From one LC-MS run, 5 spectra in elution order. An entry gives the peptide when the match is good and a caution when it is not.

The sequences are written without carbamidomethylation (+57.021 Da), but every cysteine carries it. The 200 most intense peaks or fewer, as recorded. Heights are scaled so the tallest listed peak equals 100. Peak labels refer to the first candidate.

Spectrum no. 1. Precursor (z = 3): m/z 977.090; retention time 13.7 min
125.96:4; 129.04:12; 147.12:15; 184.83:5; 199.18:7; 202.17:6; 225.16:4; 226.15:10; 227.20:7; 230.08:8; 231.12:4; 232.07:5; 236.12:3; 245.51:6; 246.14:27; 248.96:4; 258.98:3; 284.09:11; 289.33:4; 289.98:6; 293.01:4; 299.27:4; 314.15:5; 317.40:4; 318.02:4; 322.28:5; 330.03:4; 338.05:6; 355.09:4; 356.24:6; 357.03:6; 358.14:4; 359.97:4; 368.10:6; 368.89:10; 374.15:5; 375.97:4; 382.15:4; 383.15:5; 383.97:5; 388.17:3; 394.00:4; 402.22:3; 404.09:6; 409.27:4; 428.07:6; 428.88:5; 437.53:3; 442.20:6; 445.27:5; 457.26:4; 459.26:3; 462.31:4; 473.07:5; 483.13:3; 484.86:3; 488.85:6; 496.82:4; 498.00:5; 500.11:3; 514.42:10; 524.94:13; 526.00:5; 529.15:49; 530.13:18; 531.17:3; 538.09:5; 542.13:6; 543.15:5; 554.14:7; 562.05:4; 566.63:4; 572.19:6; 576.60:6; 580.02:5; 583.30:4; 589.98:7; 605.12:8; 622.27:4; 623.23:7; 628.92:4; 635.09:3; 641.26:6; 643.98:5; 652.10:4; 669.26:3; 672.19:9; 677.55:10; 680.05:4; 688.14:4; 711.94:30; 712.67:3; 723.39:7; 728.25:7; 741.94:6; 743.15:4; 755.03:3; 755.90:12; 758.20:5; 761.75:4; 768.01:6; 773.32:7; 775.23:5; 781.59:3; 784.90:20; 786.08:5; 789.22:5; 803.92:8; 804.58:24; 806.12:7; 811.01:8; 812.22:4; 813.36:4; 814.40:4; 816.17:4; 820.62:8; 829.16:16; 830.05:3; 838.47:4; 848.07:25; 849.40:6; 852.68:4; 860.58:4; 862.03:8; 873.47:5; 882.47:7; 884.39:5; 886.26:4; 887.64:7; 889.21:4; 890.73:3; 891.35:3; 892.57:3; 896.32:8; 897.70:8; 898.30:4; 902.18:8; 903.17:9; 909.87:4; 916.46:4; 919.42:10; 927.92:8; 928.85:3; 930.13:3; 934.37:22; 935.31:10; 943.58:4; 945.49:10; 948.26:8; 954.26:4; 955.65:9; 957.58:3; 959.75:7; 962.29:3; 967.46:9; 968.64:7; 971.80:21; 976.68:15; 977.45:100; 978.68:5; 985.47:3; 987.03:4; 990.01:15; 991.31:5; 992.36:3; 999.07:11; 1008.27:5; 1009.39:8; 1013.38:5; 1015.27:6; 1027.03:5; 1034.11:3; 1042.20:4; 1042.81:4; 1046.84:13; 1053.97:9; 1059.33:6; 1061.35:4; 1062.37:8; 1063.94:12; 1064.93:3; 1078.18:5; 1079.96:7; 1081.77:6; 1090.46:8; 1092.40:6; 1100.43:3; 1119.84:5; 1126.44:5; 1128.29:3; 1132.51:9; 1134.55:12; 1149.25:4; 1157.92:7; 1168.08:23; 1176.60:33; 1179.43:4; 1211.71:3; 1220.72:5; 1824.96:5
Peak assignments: 129.04: y(1)-H2O; 147.12: y(1); 246.14: y(2); 289.98: b(3); 404.09: b(4); 529.15: y(5); 530.13: y(5)+i; 711.94: y(14)(2+); 784.90: y(23)(3+); 803.92: y(16)(2+); 891.35: y(18)(2+); 934.37: b(9) or y(19)(2+); 1062.37: b(10); 1063.94: y(21)(2+); 1176.60: y(23)(2+)
What it could be:
1. SSN(+0.98)NSSPQMQSSSPSPASSNHANDPADVK (tentative)
2. SSNN(+0.98)SSPQMQSSSPSPASSNHANDPADVK (speculative)
The doubt is over which residue is modified.

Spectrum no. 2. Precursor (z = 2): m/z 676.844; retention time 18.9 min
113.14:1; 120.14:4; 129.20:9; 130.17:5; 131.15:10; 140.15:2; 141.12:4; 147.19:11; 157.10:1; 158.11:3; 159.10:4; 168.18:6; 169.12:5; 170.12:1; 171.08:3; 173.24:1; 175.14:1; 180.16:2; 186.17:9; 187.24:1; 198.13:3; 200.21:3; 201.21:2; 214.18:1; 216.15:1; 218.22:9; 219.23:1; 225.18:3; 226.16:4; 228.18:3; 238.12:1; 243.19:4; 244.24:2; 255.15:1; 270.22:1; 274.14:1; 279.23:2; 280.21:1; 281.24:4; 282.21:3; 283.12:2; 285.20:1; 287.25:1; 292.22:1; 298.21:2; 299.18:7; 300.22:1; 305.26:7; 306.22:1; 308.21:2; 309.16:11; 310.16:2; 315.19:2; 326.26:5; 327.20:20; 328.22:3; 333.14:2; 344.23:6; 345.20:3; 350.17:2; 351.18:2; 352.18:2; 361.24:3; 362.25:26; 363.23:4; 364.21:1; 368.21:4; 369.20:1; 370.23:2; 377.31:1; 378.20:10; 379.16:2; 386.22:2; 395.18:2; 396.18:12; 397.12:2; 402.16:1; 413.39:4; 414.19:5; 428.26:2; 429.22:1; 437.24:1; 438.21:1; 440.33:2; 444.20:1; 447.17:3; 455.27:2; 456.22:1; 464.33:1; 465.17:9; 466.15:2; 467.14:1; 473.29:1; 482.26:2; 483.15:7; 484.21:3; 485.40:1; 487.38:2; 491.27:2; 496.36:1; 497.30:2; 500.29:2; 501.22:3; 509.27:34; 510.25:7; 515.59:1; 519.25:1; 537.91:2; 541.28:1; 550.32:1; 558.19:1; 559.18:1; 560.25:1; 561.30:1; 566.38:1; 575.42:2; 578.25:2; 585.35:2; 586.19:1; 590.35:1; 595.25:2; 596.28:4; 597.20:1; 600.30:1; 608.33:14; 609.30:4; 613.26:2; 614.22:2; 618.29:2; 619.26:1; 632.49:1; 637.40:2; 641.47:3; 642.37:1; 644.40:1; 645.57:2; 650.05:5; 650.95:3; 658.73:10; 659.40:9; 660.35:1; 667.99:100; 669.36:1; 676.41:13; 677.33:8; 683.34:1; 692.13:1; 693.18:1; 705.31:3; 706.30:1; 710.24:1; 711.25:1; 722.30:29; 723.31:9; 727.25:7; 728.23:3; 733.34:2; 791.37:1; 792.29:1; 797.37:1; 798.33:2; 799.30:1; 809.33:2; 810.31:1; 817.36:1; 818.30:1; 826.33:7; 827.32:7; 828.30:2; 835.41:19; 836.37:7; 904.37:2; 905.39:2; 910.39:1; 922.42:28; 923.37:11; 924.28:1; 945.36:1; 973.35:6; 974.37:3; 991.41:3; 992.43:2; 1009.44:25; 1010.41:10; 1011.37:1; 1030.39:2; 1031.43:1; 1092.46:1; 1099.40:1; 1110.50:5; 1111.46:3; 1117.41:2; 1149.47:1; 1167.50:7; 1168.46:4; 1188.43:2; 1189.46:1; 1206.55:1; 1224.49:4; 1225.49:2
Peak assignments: 120.14: F immonium; 129.20: y(1)-H2O; 147.19: y(1); 158.11: a(2); 168.18: b(2)-H2O; 186.17: b(2); 200.21: y(2)-H2O; 218.22: y(2); 225.18: b(3)-H2O; 226.16: b(3)-NH3; 243.19: b(3); 305.26: y(3); 326.26: b(4)-H2O; 327.20: b(4)-NH3; 362.25: y(4); 363.23: y(4)+i; 414.19: b(5)-NH3; 491.27: y(5)-H2O; 500.29: b(6)-H2O; 501.22: b(6)-NH3; 509.27: y(5); 510.25: y(5)+i; 608.33: y(6); 609.30: y(6)+i; 613.26: b(7)-H2O; 667.99: precursor-H2O(2+); 705.31: y(7)-NH3; 706.30: y(7)-NH3+i; 722.30: y(7); 723.31: y(7)+i; 727.25: b(8)-H2O; 826.33: b(9)-H2O; 827.32: b(9)-NH3; 828.30: b(9)-NH3+i; 835.41: y(8); 836.37: y(8)+i; 922.42: y(9); 923.37: y(9)+i; 1009.44: y(10); 1010.41: y(10)+i; 1110.50: y(11); 1111.46: y(11)+i; 1167.50: y(12); 1168.46: y(12)+i; 1224.49: y(13); 1225.49: y(13)+i
What it could be:
1. QGGTSSLNVFGSAK (firm)
Calculated mass: 1351.6732 Da
Matched intensity: 58%
Bond coverage: 13 of 13

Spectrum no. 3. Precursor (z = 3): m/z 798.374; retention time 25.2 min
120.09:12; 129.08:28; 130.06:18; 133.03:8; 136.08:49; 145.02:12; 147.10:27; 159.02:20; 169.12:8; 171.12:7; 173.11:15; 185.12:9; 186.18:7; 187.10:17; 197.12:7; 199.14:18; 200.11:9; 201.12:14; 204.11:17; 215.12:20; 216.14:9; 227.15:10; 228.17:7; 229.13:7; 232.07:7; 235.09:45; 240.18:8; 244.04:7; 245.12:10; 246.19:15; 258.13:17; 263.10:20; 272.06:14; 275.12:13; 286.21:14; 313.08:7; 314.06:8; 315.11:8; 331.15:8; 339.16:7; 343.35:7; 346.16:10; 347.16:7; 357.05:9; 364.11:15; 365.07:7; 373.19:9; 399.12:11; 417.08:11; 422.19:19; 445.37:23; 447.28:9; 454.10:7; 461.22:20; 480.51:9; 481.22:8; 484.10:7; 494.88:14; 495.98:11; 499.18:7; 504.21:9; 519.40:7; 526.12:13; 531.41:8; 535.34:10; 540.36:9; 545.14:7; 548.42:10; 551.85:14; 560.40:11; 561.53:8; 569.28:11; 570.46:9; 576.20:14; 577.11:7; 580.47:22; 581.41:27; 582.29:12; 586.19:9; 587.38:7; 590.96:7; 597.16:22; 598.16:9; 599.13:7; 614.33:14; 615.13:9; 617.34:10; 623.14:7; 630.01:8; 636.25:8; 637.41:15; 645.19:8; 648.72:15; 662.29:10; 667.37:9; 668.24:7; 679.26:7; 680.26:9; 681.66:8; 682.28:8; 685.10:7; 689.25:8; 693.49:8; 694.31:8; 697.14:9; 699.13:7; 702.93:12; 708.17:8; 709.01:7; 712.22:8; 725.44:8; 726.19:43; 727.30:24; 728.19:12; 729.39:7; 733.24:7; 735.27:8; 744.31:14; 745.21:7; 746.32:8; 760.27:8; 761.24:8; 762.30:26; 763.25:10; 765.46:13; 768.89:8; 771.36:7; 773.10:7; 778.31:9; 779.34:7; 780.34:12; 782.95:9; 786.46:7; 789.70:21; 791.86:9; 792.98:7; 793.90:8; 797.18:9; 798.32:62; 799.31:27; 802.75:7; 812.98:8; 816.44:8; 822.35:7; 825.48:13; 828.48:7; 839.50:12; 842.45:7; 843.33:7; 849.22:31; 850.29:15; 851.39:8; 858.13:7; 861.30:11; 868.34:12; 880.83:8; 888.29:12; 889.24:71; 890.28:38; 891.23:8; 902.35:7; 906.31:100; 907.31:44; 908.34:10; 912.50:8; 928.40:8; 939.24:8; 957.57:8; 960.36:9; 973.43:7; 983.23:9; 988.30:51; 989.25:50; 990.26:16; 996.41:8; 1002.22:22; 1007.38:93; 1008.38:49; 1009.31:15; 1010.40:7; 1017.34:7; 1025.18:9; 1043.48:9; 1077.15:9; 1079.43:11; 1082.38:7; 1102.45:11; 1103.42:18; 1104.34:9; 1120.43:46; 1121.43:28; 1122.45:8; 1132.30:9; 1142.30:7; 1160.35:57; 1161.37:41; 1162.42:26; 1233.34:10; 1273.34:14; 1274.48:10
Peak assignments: 136.08: Y immonium; 147.10: y(1); 159.02: W immonium; 232.07: a(2); 246.19: y(2); 461.22: y(4); 526.12: b(4); 576.20: y(5); 577.11: y(5)+i; 597.16: b(5); 598.16: b(5)+i; 617.34: y(11)(2+); 708.17: b(6)-H2O; 726.19: b(6); 727.30: b(6)+i; 762.30: y(6); 763.25: y(6)+i; 816.44: b(15)(2+); 849.22: y(7); 850.29: y(7)+i; 888.29: y(8)-H2O; 889.24: b(7); 890.28: b(7)+i; 906.31: y(8); 907.31: y(8)+i; 988.30: b(8); 1007.38: y(9); 1008.38: y(9)+i; 1103.42: b(9) or y(10)-NH3; 1120.43: y(10); 1121.43: y(10)+i; 1160.35: b(10); 1161.37: b(10)+i
What it could be:
1. CVEHAEYVN(+0.98)GILTGSWDNTVK (fair)

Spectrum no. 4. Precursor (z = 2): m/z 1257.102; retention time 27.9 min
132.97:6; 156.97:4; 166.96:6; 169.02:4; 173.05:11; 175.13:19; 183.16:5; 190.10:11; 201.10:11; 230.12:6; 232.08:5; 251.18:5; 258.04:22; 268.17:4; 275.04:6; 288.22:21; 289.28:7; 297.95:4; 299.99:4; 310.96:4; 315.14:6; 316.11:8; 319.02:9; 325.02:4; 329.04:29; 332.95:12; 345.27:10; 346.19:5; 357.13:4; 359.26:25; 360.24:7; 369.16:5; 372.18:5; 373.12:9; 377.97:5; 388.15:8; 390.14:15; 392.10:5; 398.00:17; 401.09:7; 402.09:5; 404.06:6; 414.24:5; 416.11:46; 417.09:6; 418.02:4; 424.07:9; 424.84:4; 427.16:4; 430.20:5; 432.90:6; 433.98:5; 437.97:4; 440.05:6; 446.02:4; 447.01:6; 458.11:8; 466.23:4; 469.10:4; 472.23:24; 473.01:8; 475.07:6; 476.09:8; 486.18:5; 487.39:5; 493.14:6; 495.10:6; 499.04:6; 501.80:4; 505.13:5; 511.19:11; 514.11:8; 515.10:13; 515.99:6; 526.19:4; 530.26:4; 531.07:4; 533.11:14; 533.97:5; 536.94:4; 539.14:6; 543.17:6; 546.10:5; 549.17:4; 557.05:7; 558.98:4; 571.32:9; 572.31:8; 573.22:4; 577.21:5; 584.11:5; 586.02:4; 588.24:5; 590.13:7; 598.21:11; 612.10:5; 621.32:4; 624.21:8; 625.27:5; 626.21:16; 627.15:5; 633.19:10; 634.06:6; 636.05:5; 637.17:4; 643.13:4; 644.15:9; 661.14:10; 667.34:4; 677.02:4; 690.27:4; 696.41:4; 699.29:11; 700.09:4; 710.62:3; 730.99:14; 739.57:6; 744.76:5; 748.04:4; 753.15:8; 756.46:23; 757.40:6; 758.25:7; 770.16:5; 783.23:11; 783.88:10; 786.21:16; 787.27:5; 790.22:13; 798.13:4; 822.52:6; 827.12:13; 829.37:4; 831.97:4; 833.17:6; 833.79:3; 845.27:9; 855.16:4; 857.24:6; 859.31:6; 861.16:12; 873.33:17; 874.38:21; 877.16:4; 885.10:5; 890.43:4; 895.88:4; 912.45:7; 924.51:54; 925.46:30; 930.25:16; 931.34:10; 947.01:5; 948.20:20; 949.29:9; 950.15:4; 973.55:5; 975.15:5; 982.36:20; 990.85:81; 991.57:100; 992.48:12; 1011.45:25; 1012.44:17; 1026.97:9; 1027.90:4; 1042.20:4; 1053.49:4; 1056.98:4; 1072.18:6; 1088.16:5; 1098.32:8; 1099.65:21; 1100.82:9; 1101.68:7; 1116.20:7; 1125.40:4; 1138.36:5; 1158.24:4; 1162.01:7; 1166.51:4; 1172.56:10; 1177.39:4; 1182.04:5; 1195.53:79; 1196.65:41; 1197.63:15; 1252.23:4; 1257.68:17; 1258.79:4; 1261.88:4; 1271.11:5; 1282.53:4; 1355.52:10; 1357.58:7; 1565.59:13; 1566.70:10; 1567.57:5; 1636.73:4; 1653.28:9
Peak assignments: 173.05: a(2); 175.13: y(1); 183.16: b(2)-H2O; 201.10: b(2); 288.22: y(2); 316.11: b(3); 345.27: a(4); 359.26: y(3); 360.24: y(3)+i; 373.12: b(4); 472.23: y(4); 505.13: a(5); 515.10: b(5)-H2O; 533.11: b(5); 533.97: b(5)+i; 571.32: y(5); 598.21: y(12)(2+); 612.10: b(6)-H2O; 699.29: y(6); 700.09: y(6)+i; 756.46: y(7); 757.40: y(7)+i; 790.22: b(7); 827.12: y(16)(2+); 861.16: b(8); 924.51: y(9); 925.46: y(9)+i; 930.25: b(9)-H2O; 948.20: b(9); 949.29: b(9)+i; 990.85: y(19)(2+); 1011.45: y(10); 1012.44: y(10)+i; 1099.65: y(21)(2+); 1195.53: y(12); 1196.65: y(12)+i; 1355.52: y(13); 1565.59: y(15); 1566.70: y(15)+i
What it could be:
1. SIN(+0.98)GCPCASPICPSSPAGQVLALR (good)
Calculated mass: 2512.1873 Da
Matched intensity: 38%
Bond coverage: 18 of 23

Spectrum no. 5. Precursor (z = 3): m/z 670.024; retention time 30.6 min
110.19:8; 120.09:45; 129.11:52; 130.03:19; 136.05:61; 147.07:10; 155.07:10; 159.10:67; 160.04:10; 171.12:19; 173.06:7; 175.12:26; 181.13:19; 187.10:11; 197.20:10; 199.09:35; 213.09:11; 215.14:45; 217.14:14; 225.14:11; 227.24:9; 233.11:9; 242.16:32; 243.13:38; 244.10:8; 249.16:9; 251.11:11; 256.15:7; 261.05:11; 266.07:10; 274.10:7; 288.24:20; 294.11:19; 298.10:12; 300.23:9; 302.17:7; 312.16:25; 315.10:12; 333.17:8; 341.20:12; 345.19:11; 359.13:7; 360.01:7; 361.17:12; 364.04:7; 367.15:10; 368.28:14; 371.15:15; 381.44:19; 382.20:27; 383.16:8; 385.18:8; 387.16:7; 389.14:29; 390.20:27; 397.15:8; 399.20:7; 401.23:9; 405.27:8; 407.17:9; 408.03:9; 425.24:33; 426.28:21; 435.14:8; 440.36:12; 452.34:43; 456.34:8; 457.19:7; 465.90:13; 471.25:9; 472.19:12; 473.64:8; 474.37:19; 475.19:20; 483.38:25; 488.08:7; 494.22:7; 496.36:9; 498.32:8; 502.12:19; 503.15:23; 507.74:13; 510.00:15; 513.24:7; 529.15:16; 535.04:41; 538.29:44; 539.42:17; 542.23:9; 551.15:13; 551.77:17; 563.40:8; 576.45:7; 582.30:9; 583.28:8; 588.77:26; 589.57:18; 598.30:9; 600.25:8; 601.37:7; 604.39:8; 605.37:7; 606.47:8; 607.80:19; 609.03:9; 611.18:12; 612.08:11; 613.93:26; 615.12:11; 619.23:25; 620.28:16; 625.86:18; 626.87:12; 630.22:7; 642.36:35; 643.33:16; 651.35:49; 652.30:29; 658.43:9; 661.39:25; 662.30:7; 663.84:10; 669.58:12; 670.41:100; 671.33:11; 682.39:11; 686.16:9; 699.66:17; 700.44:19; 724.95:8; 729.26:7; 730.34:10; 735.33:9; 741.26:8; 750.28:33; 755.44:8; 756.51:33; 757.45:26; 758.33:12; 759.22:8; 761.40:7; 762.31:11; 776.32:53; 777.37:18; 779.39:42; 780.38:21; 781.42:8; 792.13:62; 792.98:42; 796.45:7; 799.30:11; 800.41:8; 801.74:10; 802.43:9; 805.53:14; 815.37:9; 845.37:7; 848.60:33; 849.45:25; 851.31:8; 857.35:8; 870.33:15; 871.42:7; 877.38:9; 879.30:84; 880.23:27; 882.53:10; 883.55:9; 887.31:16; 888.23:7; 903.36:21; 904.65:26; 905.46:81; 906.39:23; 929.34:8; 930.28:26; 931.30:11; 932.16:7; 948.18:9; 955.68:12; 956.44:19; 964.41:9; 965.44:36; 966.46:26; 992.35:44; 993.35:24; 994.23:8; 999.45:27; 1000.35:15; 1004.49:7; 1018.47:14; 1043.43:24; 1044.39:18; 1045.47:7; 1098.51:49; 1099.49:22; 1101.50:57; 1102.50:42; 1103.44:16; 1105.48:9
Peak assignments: 120.09: F immonium; 159.10: W immonium; 175.12: y(1); 288.24: y(2); 382.20: b(3); 383.16: b(3)+i; 425.24: y(3); 538.29: y(4); 539.42: y(4)+i; 588.77: y(14)(3+); 611.18: b(5); 625.86: y(10)(2+); 651.35: y(5); 750.28: y(12)(2+); 779.39: y(6); 780.38: y(6)+i; 882.53: y(14)(2+); 930.28: b(8); 931.30: b(8)+i; 965.44: y(7); 966.46: y(7)+i; 1043.43: b(9); 1044.39: b(9)+i
What it could be:
1. MLHQTFN(+0.98)GIWQLLHIR (good)
Calculated mass: 2007.0513 Da
Matched intensity: 18%
Bond coverage: 13 of 15

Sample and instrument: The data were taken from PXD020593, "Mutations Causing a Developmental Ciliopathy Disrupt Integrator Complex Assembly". The study's record names Drosophila melanogaster and Homo sapiens. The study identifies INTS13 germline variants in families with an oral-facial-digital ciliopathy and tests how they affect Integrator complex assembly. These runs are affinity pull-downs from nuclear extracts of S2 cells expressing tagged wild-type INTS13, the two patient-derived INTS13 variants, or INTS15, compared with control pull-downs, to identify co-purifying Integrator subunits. Proteins were subjected to digestion with trypsin. Spectra from Orbitrap Fusion. Expect fragment mass errors of up to 0.5 m/z.